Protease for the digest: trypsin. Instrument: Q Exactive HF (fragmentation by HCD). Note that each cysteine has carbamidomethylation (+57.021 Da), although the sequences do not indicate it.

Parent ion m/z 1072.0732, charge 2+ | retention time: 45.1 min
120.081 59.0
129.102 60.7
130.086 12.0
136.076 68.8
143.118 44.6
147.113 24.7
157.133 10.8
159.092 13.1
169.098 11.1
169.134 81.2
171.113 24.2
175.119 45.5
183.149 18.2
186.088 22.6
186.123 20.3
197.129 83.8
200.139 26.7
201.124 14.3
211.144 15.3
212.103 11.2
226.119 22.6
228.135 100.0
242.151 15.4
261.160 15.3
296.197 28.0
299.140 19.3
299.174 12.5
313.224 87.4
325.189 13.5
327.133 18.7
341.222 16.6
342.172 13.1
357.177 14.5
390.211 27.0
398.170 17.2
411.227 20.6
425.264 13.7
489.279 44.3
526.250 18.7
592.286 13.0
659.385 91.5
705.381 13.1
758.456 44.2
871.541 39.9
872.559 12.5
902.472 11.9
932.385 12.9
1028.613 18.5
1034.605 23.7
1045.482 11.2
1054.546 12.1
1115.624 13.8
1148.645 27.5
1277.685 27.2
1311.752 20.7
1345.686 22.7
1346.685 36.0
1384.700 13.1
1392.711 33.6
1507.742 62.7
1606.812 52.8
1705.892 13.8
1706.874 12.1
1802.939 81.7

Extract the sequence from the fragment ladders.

The 2+ precursor ion, m/z 1072.0732, has neutral mass 2142.132 Da.

y ladder as read from the C-terminus, with water plus a proton (19.018) as the base:
y1 175.119: +156.101 = R
y3 390.211: +215.092 = perhaps N + T, or Q + S (order unknown)
y4 489.279: +99.068 = V
y6 659.385: +170.106 = perhaps A + V, or G + L/I (order unknown)
y7 758.456: +99.071 = V
y8 871.541: +113.085 = L/I
y9 1034.605: +163.064 = Y
y10 1148.645: +114.040 = N
y11 1277.685: +129.040 = E
y12 1392.711: +115.026 = D
y13 1507.742: +115.031 = D
y14 1606.812: +99.070 = V
y15 1705.892: +99.080 = V
y16 1802.939: +97.047 = P
Last y ion to whole peptide (MH+): 340.20 = an unassigned stretch

Series: b; read from: N-terminus; start: a proton (1.007):
b2 171.113: +170.106 = perhaps A + V, or G + L/I (order unknown)
b3 228.135: +57.022 = G
b4 341.222: +113.087 = L/I

The steps fix [170.106 Da]GLPVVDDENYLV[170.106 Da]V[215.092 Da]R, where a mass stands for residues that they leave open. Mass does not tell L from I, so L stands for either.

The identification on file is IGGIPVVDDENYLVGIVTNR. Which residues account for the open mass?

170.106: IG, 170.106 by calculation
170.106: GI, 170.106 by calculation
215.092: TN, 215.091 by calculation
Total: 2142.132 Da calculated, 2142.132 Da from the precursor.

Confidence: 0.99
Fragment annotation: 136.076 (immonium Y), 143.118 (a2), 169.134 (int PV-CO), 171.113 (b2), 175.119 (y1), 183.149 (int IP-CO), 197.129 (int PV), 200.139 (a3), 201.124 (int VT), 211.144 (int IP), 228.135 (b3), 296.197 (int PVV), 313.224 (a4), 325.189 (int GGIP), 341.222 (b4), 390.211 (y3), 411.227 (int PVVD), 489.279 (y4), 526.250 (int PVVDD), 659.385 (y6), 758.456 (y7), 871.541 (y8), 1034.605 (y9), 1148.645 (y10), 1277.685 (y11), 1392.711 (y12), 1507.742 (y13), 1606.812 (y14), 1705.892 (y15), 1802.939 (y16)